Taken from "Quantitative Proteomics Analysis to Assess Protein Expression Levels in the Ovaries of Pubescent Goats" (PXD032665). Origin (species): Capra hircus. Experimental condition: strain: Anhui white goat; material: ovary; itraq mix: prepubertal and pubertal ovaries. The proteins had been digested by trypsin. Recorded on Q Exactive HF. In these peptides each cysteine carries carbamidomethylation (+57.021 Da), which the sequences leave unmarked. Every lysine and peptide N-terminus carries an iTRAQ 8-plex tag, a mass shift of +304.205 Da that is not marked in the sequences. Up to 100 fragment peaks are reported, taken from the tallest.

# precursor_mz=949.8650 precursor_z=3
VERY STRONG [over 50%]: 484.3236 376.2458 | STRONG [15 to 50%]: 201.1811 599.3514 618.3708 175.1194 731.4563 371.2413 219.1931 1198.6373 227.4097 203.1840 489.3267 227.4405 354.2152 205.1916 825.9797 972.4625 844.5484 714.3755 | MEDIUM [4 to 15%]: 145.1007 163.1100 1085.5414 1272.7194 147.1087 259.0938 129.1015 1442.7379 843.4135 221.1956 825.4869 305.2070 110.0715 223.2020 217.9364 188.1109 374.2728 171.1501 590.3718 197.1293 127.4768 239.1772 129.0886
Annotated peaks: 484.3236 -> y4, 376.2458 -> b1, 599.3514 -> y5, 618.3708 -> b3, 175.1194 -> y1, 731.4563 -> b4, 371.2413 -> y3, 1198.6373 -> y10, 489.3267 -> b2, 354.2152 -> y3-NH3, 972.4625 -> y8, 844.5484 -> b5, 714.3755 -> y6, 1085.5414 -> y9, 259.0938 -> int. EE, 843.4135 -> y7, 825.4869 -> b9(2+), 590.3718 -> a3, 197.1293 -> int. PV
Suggested sequence: ALELLKEEDLIEEDDIPVR
Confidence: firm, 99%
Could also be: -
Formula: C112[13C]14H211N29[15N]2O42; Theoretical neutral mass: 2846.5738 Da; Mass error: -0.2 ppm; Backbone bonds with an ion: 14 of 18; Measured neutral mass: 2846.573 Da